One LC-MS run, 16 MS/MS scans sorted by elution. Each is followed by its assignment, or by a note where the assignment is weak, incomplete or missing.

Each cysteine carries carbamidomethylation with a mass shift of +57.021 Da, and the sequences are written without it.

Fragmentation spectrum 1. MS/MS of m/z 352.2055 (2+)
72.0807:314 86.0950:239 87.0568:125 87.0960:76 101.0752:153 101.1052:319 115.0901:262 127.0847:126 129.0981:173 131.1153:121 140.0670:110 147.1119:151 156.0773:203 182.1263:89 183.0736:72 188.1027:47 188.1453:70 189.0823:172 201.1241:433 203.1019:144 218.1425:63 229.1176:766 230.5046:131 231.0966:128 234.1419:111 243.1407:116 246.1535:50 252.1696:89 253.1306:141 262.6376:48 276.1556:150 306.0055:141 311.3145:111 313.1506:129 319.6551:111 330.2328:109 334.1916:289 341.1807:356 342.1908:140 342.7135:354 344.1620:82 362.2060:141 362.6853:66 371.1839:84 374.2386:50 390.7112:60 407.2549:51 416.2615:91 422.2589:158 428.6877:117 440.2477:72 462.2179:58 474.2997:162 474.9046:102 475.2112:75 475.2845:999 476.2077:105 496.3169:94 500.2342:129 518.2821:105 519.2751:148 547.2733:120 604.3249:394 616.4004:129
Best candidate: VELSAGK
Posterior probability: 45%
Peaks accounted for:
- 475.2845: y5+
- 229.1176: b2+
- 201.1241: a2+
- 604.3249: y6+
- 101.1052: K immonium
- 72.0807: V immonium
- 86.0950: L/I immonium
- 147.1119: y1+
- 362.2060: y4+

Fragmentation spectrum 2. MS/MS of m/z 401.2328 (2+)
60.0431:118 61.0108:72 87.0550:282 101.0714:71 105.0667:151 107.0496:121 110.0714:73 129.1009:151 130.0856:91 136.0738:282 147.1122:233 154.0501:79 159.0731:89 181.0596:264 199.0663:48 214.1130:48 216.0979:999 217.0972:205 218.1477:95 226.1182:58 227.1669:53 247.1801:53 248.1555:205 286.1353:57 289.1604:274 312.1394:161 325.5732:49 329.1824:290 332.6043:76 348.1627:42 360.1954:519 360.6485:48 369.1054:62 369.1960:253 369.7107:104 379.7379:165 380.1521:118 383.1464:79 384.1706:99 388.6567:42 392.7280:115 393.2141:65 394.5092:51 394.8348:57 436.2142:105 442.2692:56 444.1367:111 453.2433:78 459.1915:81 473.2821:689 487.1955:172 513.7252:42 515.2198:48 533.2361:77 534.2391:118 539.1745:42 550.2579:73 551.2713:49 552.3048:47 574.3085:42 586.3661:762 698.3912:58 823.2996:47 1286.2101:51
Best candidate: SQILAGGR
Posterior probability: 60%
Peaks accounted for:
- 216.0979: b2+
- 586.3661: y6+
- 473.2821: y5+
- 360.1954: y4+
- 329.1824: b3+
- 289.1604: y3+
- 60.0431: S immonium
- 101.0714: Q immonium
- 442.2692: b4+
- 552.3048: b6-H2O+

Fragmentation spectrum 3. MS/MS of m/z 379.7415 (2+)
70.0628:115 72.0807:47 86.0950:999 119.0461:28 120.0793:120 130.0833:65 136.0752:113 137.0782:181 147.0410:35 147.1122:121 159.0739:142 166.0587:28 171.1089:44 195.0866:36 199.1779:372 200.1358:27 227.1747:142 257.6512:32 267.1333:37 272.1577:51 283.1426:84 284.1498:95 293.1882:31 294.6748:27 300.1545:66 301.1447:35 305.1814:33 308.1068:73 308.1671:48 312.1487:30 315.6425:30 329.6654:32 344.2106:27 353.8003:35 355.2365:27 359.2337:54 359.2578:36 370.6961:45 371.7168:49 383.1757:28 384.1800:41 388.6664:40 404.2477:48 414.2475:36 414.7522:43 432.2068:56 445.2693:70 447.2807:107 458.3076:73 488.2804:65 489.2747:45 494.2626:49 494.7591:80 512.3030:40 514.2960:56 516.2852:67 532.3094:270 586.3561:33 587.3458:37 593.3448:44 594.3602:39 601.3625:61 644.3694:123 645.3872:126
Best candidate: LLQVGTK
Posterior probability: 50%
Close rivals: LLQASVK (20%)
The fragments do not clearly separate these candidates.
Peaks accounted for (top candidate):
- 86.0950: L/I immonium
- 199.1779: a2+
- 532.3094: y5+
- 227.1747: b2+
- 645.3872: y6+
- 147.1122: y1+
- 514.2960: y5-H2O+
- 404.2477: y4+
- 72.0807: V immonium
- 594.3602: b6-H2O+
- 305.1814: y3+
- 257.6512: y5-H2O++
- 355.2365: b3+

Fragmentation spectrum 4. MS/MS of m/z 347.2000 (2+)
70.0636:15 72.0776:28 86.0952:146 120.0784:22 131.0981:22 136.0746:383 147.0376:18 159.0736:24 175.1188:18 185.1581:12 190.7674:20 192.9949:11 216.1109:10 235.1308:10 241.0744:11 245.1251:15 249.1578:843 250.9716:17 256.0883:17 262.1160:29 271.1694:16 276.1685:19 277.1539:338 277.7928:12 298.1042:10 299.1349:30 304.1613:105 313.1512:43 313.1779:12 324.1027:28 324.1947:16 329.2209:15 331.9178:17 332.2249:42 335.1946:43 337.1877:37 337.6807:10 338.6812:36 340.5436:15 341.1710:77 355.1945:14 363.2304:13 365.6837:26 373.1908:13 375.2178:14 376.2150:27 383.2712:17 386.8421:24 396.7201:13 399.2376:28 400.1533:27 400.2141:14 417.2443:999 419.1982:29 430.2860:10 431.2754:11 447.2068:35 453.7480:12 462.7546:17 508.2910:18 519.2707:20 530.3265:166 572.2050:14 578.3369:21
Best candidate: none found

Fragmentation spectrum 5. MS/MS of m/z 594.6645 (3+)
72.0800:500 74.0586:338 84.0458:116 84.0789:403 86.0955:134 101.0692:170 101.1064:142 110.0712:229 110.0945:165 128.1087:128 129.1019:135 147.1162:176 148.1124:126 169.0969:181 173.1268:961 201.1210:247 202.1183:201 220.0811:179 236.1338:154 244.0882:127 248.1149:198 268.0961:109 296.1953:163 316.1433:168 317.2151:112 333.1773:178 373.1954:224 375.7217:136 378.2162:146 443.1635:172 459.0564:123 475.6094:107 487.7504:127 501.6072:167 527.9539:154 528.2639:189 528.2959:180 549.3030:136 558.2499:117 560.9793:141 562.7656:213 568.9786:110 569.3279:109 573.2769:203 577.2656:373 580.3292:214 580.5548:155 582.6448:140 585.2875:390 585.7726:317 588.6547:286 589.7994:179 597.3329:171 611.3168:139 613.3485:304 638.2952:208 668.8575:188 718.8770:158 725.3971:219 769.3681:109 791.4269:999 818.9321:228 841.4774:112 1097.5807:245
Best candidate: TVDQLKPGTSGHTLTVK
Posterior probability: 90%
Peaks accounted for:
- 791.4269: y15++
- 173.1268: a2+
- 72.0800: V immonium
- 84.0789: K-NH3 immonium
- 74.0586: y1++
- 613.3485: y12++
- 588.6547: parent-H2O+++
- 201.1210: b2+
- 1097.5807: y11+
- 110.0712: H immonium
- 725.3971: y14-NH3++
- 101.0692: Q immonium
- 316.1433: b3+
- 527.9539: y15+++
- 378.2162: y7++
- 101.1064: K immonium
- 560.9793: y16+++
- 611.3168: b12++
- 549.3030: y11++
- 129.1019: y1-H2O+
- 86.0955: L/I immonium

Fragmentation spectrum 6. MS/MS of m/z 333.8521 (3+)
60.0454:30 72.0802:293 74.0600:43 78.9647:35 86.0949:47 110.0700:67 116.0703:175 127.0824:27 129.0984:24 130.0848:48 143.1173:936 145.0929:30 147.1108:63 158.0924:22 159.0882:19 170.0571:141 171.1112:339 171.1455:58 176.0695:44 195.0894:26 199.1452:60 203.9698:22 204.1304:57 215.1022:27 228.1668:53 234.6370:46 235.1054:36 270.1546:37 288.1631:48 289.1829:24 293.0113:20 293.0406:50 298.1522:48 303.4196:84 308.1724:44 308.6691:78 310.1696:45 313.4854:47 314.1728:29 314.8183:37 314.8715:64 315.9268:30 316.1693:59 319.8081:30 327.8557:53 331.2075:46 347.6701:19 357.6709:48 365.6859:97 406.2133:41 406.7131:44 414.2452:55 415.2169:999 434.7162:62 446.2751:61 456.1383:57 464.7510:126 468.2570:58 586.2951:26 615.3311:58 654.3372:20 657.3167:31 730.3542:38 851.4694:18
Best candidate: not identified

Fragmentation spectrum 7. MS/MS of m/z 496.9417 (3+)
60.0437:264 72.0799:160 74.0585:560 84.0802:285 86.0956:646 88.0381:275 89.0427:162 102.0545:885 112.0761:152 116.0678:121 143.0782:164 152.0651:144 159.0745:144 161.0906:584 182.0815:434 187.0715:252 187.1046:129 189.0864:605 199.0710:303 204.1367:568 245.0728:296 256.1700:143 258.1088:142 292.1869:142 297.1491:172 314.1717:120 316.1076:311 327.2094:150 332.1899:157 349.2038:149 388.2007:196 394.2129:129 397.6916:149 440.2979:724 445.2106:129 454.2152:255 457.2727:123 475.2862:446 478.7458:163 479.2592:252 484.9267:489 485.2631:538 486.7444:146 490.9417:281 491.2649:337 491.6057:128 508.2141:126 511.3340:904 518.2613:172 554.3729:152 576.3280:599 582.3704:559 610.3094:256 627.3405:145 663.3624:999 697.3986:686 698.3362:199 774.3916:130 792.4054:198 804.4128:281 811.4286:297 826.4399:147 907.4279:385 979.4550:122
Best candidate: unidentified

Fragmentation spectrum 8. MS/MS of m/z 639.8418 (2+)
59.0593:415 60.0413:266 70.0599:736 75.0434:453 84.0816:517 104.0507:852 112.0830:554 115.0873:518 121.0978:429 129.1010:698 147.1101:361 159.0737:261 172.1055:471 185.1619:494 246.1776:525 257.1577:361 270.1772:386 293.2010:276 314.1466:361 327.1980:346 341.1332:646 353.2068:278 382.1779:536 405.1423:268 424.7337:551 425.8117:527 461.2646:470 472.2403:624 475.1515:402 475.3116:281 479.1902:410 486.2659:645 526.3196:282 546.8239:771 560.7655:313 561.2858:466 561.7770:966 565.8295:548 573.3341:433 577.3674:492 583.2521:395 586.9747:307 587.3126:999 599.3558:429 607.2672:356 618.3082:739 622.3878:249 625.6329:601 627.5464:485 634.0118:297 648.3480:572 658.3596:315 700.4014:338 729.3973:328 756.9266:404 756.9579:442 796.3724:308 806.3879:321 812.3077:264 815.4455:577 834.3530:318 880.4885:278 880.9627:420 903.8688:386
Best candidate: no reliable match

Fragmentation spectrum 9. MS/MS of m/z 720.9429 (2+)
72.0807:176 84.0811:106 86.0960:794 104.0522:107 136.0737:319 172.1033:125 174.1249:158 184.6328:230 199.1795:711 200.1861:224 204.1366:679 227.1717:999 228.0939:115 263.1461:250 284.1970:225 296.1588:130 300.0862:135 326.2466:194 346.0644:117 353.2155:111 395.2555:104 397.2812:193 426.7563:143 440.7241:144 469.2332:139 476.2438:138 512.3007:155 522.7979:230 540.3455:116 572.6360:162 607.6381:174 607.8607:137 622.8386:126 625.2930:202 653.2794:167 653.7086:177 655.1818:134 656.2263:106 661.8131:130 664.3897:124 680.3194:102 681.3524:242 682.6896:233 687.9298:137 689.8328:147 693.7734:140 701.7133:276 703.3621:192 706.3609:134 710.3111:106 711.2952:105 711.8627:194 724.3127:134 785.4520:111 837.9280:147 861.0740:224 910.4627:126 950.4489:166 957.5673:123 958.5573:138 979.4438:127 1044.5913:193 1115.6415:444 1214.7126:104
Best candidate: LLVASTQAINLIGK
Posterior probability: 90%
Peaks accounted for:
- 227.1717: b2+
- 86.0960: L/I immonium
- 199.1795: a2+
- 204.1366: y2+
- 1115.6415: y11+
- 522.7979: y10++
- 284.1970: LVA internal
- 326.2466: b3+
- 397.2812: b4+
- 1044.5913: y10+
- 72.0807: V immonium
- 607.8607: y12++
- 664.3897: y13++
- 957.5673: y9+
- 84.0811: K-NH3 immonium
- 1214.7126: y12+

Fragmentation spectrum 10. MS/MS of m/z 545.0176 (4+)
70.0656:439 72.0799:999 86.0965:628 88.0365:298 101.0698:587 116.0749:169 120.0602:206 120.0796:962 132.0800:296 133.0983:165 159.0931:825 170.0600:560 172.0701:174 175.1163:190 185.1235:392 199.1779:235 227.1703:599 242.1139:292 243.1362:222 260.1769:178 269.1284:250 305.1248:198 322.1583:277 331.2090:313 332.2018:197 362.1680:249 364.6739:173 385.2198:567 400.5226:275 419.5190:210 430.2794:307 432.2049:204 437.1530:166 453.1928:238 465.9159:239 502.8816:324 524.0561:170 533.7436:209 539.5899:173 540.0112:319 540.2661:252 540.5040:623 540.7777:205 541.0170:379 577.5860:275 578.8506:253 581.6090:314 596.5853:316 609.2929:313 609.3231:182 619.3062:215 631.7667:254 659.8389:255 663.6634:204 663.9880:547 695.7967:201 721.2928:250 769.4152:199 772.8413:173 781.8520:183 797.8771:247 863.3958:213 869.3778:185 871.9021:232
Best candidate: none found

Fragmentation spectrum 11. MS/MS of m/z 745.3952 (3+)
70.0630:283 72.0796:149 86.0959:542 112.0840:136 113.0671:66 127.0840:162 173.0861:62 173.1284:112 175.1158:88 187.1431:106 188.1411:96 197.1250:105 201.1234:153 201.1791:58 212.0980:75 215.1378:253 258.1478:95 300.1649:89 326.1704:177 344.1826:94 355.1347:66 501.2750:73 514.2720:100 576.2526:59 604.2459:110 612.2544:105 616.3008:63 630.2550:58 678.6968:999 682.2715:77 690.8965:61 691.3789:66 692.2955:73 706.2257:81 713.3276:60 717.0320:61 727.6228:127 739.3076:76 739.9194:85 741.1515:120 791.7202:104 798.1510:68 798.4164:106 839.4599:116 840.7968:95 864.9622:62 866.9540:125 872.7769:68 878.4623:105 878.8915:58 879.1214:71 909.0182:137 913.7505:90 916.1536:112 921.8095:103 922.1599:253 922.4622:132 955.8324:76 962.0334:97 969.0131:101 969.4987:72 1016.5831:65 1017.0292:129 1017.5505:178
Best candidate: SLPPLFEETPNAVHELTIAR
Posterior probability: 30%
Peaks accounted for:
- 678.6968: y18+++
- 86.0959: L/I immonium
- 70.0630: P immonium
- 1017.5505: y18++
- 326.1704: ELT-H2O internal
- 201.1234: b2+
- 72.0796: V immonium
- 839.4599: y7+
- 173.1284: a2+
- 969.0131: y17++
- 344.1826: ELT internal
- 175.1158: y1+
- 616.3008: PLFEE internal

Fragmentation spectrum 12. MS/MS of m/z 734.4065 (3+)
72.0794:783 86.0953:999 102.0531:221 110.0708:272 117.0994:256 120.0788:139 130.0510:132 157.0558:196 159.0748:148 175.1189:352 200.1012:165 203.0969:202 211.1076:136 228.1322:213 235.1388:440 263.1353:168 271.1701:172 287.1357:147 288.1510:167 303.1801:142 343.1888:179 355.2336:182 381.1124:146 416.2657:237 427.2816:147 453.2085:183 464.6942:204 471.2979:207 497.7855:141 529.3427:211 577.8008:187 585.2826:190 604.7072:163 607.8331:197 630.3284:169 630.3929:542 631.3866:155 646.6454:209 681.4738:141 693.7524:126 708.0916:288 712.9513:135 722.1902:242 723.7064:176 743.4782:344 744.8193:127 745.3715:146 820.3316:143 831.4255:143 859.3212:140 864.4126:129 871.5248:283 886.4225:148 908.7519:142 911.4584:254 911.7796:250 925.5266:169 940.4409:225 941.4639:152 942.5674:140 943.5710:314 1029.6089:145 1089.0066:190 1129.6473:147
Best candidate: VQTLQTEATSLSAQLTLLQR
Posterior probability: 99%
Peaks accounted for:
- 86.0953: L/I immonium
- 72.0794: V immonium
- 630.3929: y5+
- 175.1189: y1+
- 743.4782: y6+
- 871.5248: y7+
- 416.2657: y3+
- 228.1322: b2+
- 529.3427: y4+
- 355.2336: LLQ internal
- 287.1357: SAQ internal
- 1029.6089: y9+
- 303.1801: y2+
- 942.5674: y8+
- 211.1076: b2-NH3+

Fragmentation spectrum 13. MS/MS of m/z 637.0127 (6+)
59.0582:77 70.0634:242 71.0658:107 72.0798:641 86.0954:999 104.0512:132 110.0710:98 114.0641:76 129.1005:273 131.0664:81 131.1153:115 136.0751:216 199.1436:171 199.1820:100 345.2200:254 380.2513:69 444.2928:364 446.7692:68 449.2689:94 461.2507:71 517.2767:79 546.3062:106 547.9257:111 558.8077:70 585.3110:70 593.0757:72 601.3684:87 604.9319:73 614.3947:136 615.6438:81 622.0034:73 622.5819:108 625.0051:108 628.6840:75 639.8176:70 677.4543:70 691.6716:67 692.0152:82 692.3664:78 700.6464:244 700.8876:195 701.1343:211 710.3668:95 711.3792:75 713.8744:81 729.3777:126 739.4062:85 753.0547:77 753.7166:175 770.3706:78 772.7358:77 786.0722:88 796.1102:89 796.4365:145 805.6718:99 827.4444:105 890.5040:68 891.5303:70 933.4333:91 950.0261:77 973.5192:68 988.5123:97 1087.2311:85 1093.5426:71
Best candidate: no confident match

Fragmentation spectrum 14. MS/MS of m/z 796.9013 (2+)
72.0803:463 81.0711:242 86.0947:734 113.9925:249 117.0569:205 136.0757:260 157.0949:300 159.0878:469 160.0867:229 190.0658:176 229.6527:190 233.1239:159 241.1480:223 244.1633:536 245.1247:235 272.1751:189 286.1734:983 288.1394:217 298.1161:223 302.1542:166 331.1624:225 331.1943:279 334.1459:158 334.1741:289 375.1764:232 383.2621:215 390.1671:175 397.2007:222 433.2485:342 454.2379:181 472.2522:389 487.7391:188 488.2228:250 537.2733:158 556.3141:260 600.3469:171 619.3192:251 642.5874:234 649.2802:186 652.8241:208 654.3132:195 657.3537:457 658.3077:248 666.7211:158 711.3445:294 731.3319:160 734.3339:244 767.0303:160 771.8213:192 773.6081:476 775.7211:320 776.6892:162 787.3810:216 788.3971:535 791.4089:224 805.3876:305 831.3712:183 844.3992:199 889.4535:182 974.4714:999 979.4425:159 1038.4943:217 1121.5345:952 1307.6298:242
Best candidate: no peptide assigned

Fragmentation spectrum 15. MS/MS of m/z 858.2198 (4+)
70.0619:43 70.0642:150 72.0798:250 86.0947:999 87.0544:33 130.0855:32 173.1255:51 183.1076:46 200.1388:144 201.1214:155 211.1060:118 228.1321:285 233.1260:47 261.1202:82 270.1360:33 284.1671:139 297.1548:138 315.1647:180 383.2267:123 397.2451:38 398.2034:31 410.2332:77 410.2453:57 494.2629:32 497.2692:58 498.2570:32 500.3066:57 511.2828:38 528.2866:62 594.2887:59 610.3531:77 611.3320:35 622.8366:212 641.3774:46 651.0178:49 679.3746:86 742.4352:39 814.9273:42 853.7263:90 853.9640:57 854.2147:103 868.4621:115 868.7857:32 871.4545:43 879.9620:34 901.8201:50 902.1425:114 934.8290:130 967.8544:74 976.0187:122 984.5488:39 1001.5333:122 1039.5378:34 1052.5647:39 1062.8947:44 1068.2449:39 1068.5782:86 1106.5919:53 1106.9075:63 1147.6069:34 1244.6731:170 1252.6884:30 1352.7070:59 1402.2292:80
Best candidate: no peptide assigned

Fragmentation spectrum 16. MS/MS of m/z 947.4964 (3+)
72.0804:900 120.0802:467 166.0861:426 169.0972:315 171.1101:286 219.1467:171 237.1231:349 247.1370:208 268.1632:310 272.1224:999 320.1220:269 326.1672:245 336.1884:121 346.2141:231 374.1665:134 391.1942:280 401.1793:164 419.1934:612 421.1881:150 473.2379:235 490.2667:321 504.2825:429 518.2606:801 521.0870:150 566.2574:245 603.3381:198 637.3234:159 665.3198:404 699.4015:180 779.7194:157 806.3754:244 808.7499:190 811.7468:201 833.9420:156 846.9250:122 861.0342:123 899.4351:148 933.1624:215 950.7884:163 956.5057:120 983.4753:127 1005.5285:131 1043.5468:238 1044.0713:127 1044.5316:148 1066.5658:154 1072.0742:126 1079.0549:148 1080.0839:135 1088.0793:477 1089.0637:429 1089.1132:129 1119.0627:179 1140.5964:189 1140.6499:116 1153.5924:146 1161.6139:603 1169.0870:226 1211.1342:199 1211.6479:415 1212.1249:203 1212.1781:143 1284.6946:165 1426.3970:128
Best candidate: no reliable match

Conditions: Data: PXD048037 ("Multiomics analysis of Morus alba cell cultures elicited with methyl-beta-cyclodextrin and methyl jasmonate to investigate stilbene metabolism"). Species of origin: Morus alba. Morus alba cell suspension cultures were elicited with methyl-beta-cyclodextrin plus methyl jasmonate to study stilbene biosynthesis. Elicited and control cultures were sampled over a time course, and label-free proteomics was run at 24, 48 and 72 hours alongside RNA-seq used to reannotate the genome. Sample conditions: material: suspension culture cells; extract: total protein, phenol extraction, tryptic digest. Proteins were cut into peptides with trypsin. Mass spectrometer 6550 iFunnel Q-TOF LC/MS, fragmentation CID.